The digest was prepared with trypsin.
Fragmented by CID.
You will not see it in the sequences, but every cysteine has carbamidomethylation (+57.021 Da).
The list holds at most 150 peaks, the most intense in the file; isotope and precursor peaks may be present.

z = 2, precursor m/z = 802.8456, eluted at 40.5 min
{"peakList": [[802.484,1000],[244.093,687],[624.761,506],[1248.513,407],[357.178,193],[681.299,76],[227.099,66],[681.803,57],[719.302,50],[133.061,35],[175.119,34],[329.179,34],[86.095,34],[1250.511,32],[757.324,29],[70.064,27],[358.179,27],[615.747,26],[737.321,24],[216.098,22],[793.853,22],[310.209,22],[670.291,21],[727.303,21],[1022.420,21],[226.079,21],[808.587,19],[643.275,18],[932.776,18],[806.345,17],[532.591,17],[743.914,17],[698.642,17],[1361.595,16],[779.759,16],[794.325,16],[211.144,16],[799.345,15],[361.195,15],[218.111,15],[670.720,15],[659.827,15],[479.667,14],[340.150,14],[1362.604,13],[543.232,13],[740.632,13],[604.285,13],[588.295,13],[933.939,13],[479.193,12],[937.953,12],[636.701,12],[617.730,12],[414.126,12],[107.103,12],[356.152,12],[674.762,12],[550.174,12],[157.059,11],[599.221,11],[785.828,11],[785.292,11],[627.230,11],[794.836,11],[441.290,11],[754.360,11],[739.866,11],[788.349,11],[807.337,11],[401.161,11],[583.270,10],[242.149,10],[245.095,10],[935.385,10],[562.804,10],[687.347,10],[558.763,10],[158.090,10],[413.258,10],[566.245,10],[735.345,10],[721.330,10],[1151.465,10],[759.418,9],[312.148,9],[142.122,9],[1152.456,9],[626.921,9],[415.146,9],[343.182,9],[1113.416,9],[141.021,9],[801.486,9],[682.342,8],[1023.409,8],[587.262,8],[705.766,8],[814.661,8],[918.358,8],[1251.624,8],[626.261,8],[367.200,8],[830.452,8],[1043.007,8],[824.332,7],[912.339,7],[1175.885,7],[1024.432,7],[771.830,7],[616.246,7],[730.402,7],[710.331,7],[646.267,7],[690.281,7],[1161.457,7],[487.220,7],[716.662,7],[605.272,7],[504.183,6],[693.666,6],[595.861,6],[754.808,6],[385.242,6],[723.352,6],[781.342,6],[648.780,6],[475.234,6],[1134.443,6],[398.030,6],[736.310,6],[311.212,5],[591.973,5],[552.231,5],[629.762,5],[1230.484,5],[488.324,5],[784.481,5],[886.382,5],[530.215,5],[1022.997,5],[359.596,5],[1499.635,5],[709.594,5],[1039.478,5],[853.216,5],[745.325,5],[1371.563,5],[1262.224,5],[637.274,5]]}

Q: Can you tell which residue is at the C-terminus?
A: Arginine, R.

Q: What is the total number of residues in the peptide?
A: Number of residues: 13.

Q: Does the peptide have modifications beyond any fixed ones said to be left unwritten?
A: None to report.

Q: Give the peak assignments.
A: 70.064 imm P | 86.095 imm L/I | 158.090 y1-NH3+ | 175.119 y1+ | 211.144 internal LP | 216.098 a2+ | 226.079 b2-H2O+ | 242.149 internal QL | 244.093 b2+ | 245.095 b2+ 13C | 329.179 a3+ | 340.150 b3-NH3+ | 357.178 b3+ | 358.179 b3+ 13C | 361.195 y2+ | 475.234 y3+ | 566.245 b5-NH3+ | 583.270 b5+ | 587.262 y4-NH3+ | 604.285 y4+ | 615.747 y10-H2O++ | 616.246 y10-H2O++ 13C | 624.761 y10++ | 681.299 y11++ | 681.803 y11++ 13C | 719.302 y5+ | 745.325 y12++ | 781.342 b7-H2O+ | 794.325 prec-NH3++ | 799.345 b7+ | 806.345 y6+ | 886.382 b8+ | 918.358 y7-NH3+ | 935.385 y7+ | 1022.420 y8+ | 1113.416 b10-NH3+ | 1134.443 y9-NH3+ | 1151.465 y9+ | 1248.513 y10+ | 1361.595 y11+ | 1362.604 y11+ 13C

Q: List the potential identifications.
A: DQLPESESDENWR
Assignment confidence: 0.99
Lower-ranked matches: none